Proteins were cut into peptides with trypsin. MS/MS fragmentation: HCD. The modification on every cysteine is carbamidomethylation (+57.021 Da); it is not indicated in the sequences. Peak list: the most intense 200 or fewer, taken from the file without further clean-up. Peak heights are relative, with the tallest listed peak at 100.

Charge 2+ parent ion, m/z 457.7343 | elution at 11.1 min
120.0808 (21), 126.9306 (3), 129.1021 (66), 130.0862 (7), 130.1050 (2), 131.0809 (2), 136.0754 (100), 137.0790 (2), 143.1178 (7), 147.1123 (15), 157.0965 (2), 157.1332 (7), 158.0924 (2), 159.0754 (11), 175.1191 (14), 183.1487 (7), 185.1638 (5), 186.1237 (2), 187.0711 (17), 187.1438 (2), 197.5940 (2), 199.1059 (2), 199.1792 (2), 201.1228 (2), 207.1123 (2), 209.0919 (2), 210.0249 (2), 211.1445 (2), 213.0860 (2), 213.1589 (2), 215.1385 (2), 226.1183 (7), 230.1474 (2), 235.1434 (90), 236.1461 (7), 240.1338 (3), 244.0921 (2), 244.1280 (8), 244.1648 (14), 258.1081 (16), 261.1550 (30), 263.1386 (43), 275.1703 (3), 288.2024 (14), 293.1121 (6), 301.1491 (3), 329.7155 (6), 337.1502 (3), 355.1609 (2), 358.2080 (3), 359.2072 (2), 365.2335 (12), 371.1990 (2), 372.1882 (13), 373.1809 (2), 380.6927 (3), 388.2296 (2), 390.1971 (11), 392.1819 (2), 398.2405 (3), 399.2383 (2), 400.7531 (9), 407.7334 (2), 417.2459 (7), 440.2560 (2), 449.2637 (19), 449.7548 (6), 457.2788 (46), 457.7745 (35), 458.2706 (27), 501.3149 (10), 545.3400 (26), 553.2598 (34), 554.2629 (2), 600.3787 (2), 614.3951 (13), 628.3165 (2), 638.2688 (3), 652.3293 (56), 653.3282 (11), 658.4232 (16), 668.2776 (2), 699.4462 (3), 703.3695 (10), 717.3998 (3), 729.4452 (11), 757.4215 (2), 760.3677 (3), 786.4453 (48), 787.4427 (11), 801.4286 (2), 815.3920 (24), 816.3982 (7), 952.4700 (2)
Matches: {"VYVYENK": "99%"}
Molecular formula: C43H63N9O13
Backbone bonds with an ion: 6 of 6
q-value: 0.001
Precursor neutral mass: 913.454 Da
Order taken from the database: none
Peak labels:
136.08 immonium Y
235.14 a2
129.10 y1-H2O
652.33 y5
263.14 b2
553.26 y4
261.16 y2
815.39 y6
147.11 y1
372.19 y3-H2O
390.20 y3
653.33 y5 13C
244.13 y2-NH3
816.40 y6 13C
130.09 y1-NH3
236.15 a2 13C
293.11 int(YE)
554.26 y4 13C
392.18 int(VYE)
244.09 int(EN)
137.08 immonium Y 13C
130.11 y1-H2O 13C